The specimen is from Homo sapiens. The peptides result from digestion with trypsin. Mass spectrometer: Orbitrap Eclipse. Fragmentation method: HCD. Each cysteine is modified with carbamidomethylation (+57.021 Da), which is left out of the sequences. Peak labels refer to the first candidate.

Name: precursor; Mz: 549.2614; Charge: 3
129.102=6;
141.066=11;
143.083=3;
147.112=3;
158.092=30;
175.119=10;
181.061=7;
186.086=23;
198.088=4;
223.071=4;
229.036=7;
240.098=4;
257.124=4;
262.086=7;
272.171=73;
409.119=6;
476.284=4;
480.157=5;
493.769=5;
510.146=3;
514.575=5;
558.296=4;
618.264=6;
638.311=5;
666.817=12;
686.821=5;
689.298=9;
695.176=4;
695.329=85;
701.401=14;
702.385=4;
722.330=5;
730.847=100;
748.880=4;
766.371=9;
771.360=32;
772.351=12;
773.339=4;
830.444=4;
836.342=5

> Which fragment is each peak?
175.119 y1 +R | 476.284 y4 +SLT | 701.401 y6 +PQ | 830.444 y7 +E | 493.769 y8²⁺ +R | 558.296 y9²⁺ +E | 638.311 y10²⁺ +C | 666.817 y11²⁺ +G | 695.329 y12²⁺ +G | 730.847 y13²⁺ +A | 766.371 y14²⁺ +A | 186.086 b2 +NA | 257.124 b3 +A | 686.821 y12-NH3²⁺ | 722.330 y13-NH3²⁺ | 240.098 b3-NH3 | 158.092 a2 | 143.083 int AA

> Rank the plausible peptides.
NAAGGCEREPQSLTR - 99%
Looks chimeric with: NM[Oxidation]M[Oxidation]AACDPR/2 at m/z 549.21, with 262.086 b2 | 272.171 y2 | 409.119 b3 | 480.157 b4 | 618.264 y5 | 689.298 y6 | 836.342 y7